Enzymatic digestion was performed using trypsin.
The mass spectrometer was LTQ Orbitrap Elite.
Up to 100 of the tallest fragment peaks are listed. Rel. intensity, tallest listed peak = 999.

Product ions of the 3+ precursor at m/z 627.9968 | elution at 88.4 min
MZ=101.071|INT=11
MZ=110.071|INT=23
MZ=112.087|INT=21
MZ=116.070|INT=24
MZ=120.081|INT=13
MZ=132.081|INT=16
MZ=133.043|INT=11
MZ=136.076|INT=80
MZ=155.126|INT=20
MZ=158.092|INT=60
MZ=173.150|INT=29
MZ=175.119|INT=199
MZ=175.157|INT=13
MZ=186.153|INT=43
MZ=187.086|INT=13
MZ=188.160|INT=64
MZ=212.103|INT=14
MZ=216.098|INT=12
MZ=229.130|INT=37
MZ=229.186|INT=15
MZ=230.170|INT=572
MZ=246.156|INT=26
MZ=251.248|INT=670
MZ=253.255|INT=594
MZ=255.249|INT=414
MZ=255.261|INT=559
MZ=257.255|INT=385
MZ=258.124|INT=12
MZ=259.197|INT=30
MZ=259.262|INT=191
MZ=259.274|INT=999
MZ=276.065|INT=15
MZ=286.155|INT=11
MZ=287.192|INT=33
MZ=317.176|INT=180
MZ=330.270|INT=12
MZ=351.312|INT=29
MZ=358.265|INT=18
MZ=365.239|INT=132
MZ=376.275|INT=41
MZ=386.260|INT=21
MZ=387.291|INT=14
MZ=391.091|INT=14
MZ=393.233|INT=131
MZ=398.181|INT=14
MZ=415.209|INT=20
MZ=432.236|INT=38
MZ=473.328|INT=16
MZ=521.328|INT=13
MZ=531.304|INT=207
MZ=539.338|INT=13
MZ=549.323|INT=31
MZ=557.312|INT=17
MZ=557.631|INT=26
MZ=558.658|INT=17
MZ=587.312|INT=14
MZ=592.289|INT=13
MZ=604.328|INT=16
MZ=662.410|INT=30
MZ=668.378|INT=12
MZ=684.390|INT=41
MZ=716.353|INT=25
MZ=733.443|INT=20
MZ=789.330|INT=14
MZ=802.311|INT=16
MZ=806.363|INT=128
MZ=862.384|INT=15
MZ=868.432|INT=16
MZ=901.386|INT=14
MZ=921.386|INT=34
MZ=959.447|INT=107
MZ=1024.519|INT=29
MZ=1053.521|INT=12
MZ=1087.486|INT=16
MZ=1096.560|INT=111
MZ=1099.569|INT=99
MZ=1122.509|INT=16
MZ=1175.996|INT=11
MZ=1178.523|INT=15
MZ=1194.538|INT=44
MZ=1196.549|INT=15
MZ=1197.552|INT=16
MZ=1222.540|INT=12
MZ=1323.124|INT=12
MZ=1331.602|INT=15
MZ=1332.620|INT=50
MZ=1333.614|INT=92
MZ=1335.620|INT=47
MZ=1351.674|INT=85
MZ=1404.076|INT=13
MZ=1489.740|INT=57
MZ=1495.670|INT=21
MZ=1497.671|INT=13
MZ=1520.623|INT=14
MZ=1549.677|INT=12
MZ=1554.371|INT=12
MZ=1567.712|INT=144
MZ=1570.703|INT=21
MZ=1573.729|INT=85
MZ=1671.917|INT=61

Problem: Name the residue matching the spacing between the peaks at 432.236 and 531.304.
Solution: The gap comes to 99.068. The residue that fits is valine (V), residue mass 99.068.

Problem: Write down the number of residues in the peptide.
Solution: Length: 11 residues.

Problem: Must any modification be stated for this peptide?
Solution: Yes; a TMT 6/10/11-plex tag on the N-terminus, a TMT 6/10/11-plex tag on K4 and carbamidomethylation on C6.

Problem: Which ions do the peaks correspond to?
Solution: 175.119 = y1 +R, 246.156 = y2 +A, 432.236 = y3 +W, 531.304 = y4 +V, 806.363 = y6 +C[Carbamidomethyl]D, 921.386 = y7 +D, 1489.740 = y10 +PNK[TMT6plex], 393.233 = b1 +[TMT6plex]-Y, 604.328 = b3 +PN, 1351.674 = b7, 158.092 = y1-NH3, 229.130 = y2-NH3, 415.209 = y3-NH3, 789.330 = y6-NH3, 365.239 = a1, 112.087 = imm R-NH3, 133.043 = imm C(cam), 136.076 = imm Y, 230.170 = tag ion

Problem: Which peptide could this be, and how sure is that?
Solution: [TMT6plex]-YPNK[TMT6plex]DC[Carbamidomethyl]DVWAR
Confidence in the match: very high

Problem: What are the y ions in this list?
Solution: y1, y2, y3, y4, y6, y7 and y10.

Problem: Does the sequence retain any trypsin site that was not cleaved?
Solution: 1 altogether: after K4.

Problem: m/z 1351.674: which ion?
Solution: The signal at m/z 1351.674 corresponds to b7, namely the first 7 residues (YPNKDCD), charge 1+.

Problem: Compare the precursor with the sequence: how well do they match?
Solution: The theoretical m/z is 627.9942, which gives an error of +4.1 ppm.